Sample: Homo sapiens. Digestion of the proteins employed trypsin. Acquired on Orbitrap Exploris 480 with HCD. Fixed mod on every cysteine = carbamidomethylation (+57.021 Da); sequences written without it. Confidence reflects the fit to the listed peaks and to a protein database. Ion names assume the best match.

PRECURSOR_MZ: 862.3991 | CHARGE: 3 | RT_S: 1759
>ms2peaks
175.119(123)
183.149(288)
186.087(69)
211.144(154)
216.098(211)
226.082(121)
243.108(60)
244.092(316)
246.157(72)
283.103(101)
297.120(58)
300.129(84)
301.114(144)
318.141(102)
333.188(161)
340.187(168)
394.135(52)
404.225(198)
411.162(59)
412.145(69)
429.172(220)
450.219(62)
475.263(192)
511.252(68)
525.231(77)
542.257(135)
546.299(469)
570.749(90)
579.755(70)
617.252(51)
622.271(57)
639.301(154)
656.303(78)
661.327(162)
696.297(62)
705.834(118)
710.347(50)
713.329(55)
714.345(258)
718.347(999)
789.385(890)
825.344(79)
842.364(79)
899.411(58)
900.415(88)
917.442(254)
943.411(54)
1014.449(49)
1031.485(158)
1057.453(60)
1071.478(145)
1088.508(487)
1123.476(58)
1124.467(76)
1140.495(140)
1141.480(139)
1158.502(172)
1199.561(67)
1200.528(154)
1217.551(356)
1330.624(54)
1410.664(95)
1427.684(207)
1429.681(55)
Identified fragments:
y1+	175.12
y2+	246.16
y3+	333.19
y4+	404.23
y5+	475.26
y6+	546.30
y7+	661.33
y8+	718.35
y9+	789.39
y10+	917.44
y11+	1031.49
y12+	1088.51
y13+	1217.55
y14+	1330.62
y15+	1427.68
y15++	714.35
b2+	244.09
b3+	301.11
b4+	429.17
b5+	542.26
b6+	656.30
b8+	842.36
b9+	943.41
b10+	1057.45
b11+	1158.50
y10-NH3+	900.42
y10-H2O++	450.22
y12-NH3+	1071.48
y13-NH3+	1200.53
y15-NH3+	1410.66
y15-NH3++	705.83
b2-H2O+	226.08
b3-H2O+	283.10
b4-H2O+	411.16
b4-NH3+	412.15
b5-NH3+	525.23
b7-NH3+	696.30
b8-NH3+	825.34
b11-H2O+	1140.50
b11-NH3+	1141.48
a2+	216.10
internal PI-CO	183.15
internal GQ	186.09
internal PI	211.14
internal NQ	243.11
internal GNQ	300.13
internal PIE	340.19
internal PIEGN	511.25
Putative peptide: NEGQLNGETNTPIEGNQAGDAAASAR 99%
Modified residues: none
Formula: C102H165N35O44
Backbone bonds with an ion: 23 of 25
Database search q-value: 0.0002
Source protein: Protein SON (SON, P18583)
Residues: 29-54
Species: Homo sapiens
Residues whose order the peaks leave open: N1-E2, G7-E8